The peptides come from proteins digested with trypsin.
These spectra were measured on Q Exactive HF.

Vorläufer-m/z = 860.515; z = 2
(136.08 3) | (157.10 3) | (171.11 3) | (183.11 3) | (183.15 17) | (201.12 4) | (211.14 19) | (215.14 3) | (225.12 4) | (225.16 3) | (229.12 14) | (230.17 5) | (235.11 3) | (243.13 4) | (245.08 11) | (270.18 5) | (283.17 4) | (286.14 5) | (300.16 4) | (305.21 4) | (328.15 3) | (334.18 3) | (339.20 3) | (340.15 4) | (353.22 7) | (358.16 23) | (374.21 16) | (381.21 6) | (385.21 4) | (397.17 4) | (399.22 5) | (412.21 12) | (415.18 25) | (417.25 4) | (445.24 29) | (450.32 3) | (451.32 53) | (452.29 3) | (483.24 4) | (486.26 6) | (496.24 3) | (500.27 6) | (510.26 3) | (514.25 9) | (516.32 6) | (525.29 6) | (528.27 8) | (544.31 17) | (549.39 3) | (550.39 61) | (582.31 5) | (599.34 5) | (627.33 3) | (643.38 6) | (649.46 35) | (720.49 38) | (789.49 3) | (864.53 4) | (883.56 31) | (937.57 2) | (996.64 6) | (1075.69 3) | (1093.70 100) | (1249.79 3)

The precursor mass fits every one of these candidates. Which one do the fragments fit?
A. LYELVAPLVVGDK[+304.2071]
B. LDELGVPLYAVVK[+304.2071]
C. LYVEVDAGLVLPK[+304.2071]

B, namely LDELGVPLYAVVK[+304.2071].

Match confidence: confident
Peaks accounted for: {"y7": 1093.70, "y2": 550.39, "y1": 451.32, "y4": 720.49, "y3": 649.46, "y5": 883.56, "PLYA internal": 445.24, "DELG internal": 415.18, "b3": 358.16, "PL internal": 211.14, "PLYAV internal": 544.31, "PL-CO internal": 183.15, "PLY internal": 374.21, "b2": 229.12, "DE internal": 245.08, "b5": 528.27, "y6": 996.64, "a5": 500.27, "PLYAVV internal": 643.38, "LGV internal": 270.18, "ELGV internal": 399.22, "a6": 599.34, "ELG internal": 300.16, "intact tag": 305.21, "EL internal": 243.13, "b3-H2O": 340.15, "EL-H2O internal": 225.12, "a2": 201.12, "YA internal": 235.11, "b5-H2O": 510.26, "YAV internal": 334.18, "EL-CO internal": 215.14, "y9": 1249.79, "immonium Y": 136.08, "b6": 627.33, "GV internal": 157.10, "LG internal": 171.11}